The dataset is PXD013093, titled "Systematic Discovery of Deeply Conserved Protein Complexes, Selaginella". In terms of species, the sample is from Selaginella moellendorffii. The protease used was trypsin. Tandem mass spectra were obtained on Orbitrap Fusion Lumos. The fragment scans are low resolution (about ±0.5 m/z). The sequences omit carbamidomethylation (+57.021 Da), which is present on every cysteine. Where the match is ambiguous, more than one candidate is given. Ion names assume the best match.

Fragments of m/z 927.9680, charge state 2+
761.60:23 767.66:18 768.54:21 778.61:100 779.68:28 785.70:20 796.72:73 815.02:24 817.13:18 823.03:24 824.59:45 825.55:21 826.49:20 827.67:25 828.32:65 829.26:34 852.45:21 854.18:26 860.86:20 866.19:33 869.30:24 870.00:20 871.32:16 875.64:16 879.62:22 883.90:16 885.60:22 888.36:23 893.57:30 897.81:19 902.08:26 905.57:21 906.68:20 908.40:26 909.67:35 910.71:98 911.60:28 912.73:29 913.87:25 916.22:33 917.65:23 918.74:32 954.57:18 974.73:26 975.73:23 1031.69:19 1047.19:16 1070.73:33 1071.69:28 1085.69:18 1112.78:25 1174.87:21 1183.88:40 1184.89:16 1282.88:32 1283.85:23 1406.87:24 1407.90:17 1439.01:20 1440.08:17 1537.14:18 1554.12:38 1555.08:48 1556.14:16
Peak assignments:
| m/z | ion |
|---|---|
| 824.59 | y8 |
| 1070.73 | y10 |
| 1183.88 | y11 |
| 1282.88 | y12 |
| 1439.01 | y14 |
| 785.70 | b8 |
| 1031.69 | b10 |
| 767.66 | b8-H2O or y7 |
| 825.55 | y8 iso1 |
| 1071.69 | y10 iso1 |
| 1184.89 | y11 iso1 |
| 1283.85 | y12 iso1 |
| 1440.08 | y14 iso1 |
Proposed peptide: EDATGVVLFVGHVNDPSV - near certain, 99%
Modifications: none; Formula: C82H127N21O28; Precursor mass error: +3.0 ppm; Explained intensity: 18%; Backbone bonds with an ion: 5 of 17; Measured neutral mass: 1853.921 Da